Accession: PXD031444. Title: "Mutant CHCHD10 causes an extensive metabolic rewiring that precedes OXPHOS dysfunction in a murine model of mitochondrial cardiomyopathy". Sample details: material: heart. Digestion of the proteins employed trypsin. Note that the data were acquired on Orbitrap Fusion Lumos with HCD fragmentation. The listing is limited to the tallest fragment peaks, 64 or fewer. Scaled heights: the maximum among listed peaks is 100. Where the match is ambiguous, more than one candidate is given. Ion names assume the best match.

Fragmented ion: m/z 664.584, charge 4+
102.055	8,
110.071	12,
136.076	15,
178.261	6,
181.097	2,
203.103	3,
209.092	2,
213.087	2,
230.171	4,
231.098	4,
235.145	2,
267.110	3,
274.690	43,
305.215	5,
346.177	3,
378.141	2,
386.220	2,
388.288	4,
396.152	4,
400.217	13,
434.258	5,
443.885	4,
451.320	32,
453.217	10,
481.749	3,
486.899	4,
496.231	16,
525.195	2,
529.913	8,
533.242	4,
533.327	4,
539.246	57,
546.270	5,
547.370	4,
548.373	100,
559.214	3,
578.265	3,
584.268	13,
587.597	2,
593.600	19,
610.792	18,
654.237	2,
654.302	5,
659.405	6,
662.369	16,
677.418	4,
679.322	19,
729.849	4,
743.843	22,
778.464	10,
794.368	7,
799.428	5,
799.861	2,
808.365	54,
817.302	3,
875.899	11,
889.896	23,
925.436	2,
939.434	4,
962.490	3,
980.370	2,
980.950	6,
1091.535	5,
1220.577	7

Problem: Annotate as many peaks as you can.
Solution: y1 = 451.320, y2 = 548.373, y2++ = 274.690, y3 = 677.418, y4 = 778.464, b1 = 434.258, b2 = 533.327, b3 = 662.369, b4 = 799.428, b4++ = 400.217, b5 = 962.490, b5++ = 481.749, b6 = 1091.535, b6++ = 546.270, b7 = 1220.577, b7++ = 610.792, b8++ = 679.322, b8+++ = 453.217, b9++ = 743.843, b9+++ = 496.231, b10++ = 808.365, b10+++ = 539.246, b11++ = 889.896, b11+++ = 593.600, b12++ = 939.434, y3-H2O = 659.405, b13-H2O++ = 980.950, internal-TE-CO = 203.103, internal-TE-H2O = 213.087, internal-TE = 231.098, internal-EH = 267.110, internal-EEH-H2O = 378.141, internal-EEH = 396.152, internal-EEHE = 525.195, internal-EHYE = 559.214, E immonium = 102.055, H immonium = 110.071, Y immonium = 136.076, cleaved tag = 305.215

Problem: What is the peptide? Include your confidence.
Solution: [TMTpro]-EVEHYEEHEEYVTEPK[TMTpro] (0.99)

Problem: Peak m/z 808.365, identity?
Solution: The peak at m/z 808.365 belongs to b10++, i.e. the first 10 residues (EVEHYEEHEE), charge 2+.